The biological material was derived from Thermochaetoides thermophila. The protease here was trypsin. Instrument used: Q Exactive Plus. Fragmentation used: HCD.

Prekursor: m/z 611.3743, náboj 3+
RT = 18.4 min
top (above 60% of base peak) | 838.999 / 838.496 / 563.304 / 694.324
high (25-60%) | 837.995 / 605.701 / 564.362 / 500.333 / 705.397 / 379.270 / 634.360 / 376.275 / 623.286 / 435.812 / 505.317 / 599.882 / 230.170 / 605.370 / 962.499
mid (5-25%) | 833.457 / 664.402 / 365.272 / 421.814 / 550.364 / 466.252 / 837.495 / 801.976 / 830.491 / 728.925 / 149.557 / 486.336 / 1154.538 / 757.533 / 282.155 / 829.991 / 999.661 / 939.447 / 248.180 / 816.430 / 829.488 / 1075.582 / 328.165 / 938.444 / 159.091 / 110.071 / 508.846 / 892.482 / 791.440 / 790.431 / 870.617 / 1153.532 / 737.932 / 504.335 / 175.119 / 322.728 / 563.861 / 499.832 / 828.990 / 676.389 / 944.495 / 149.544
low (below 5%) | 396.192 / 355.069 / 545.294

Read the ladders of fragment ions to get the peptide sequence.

Since the precursor at m/z 611.3743 has charge 3+, its neutral mass is 1831.101 Da.

The y ions, taken from the C-terminus, build up from water plus a proton (19.018):
y1 376.275: +357.257 = K(+229.16)
y2 505.317: +129.042 = E
y3 634.360: +129.043 = E
y4 705.397: +71.037 = A
y5 833.457: +128.060 = Q
y6 962.499: +129.042 = E
y7 1075.582: +113.083 = L/I
Taking the last y ion from MH+ leaves 756.53 = an open gap

b series from the N-terminal end, starting value H+ (1.007):
b? 757.533: +756.526 = an open gap
b? 870.617: +113.084 = L/I
b? 999.661: +129.044 = E

That gives <756.526>LEQAEEK[+229.1629]; these steps do not settle the rest. Read L as L or I.

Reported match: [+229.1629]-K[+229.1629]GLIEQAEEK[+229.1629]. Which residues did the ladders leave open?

756.526: [+229.1629]-K[+229.1629]GL, 756.526 by calculation
The peptide's calculated mass is 1831.102 Da.

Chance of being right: 0.99
Ion assignments: 376.275 = y(1), 505.317 = y(2), 634.360 = y(3), 705.397 = y(4), 833.457 = y(5), 962.499 = y(6), 1075.582 = y(7), 322.728 = b(2)^2, 757.533 = b(3), 379.270 = b(3)^2, 870.617 = b(4), 435.812 = b(4)^2, 999.661 = b(5), 500.333 = b(5)^2, 564.362 = b(6)^2, 599.882 = b(7)^2, 664.402 = b(8)^2, 728.925 = b(9)^2, 816.430 = y(5)-17, 944.495 = y(6)-18, 605.370 = p-18^3, 605.701 = p-17^3, 230.170 = intact tag
Likely co-fragmented peptide: [+229.1629]-DYDAPFTNIPPHGR, charge 3, m/z 610.31; its peaks: 175.119 = y(1), 466.252 = y(4), 563.304 = y(5), 623.286 = b(3), 676.389 = y(6), 694.324 = b(4), 790.431 = y(7), 938.444 = b(6), 1153.532 = b(8)